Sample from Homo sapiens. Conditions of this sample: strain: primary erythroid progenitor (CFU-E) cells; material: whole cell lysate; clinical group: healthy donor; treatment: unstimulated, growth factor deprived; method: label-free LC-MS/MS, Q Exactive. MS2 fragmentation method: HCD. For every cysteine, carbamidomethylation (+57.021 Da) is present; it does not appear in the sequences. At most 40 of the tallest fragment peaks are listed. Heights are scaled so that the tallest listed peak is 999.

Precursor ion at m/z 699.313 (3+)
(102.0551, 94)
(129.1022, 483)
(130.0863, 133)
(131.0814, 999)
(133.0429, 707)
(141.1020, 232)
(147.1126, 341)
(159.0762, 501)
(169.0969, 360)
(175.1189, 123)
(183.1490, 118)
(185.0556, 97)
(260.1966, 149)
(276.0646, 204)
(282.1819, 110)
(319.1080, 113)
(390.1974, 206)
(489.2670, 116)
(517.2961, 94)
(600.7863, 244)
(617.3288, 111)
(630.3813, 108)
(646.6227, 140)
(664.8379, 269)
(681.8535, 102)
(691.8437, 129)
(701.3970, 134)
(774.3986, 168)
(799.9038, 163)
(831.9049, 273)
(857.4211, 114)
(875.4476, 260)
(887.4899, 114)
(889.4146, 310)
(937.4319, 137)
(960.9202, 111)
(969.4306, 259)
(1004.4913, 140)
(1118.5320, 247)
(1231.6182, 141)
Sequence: SACDGNEEAM[Oxidation]KEQLEQLK
Reliability: firm, 99%
Chemical formula: C83H138N24O35S2
Calculated mass: 2094.9198 Da
Bonds covered: 10 of 17
Source protein: Spectrin alpha chain, erythrocytic 1 (SPTA1, P02549)
Location: 1569-1586
Precursor neutral mass: 2094.917 Da
Matched peaks: imm E = 102.06, y1-H2O = 129.10, y1-NH3 = 130.09, a2 = 131.08, imm C(cam) = 133.04, y1 = 147.11, b2 = 159.08, y2 = 260.20, internal CD = 276.06, b3 = 319.11, y4 = 517.30, y10^2 = 617.33, y5 = 630.38, y16^3 = 646.62, y11^2 = 681.85, y14-CH4SO^2 = 799.90, y14^2 = 831.90, y15-CH4SO^2 = 857.42, y7 = 887.49, y15^2 = 889.41, y16-CH4SO^2 = 937.43, y16-NH3^2 = 960.92, y16^2 = 969.43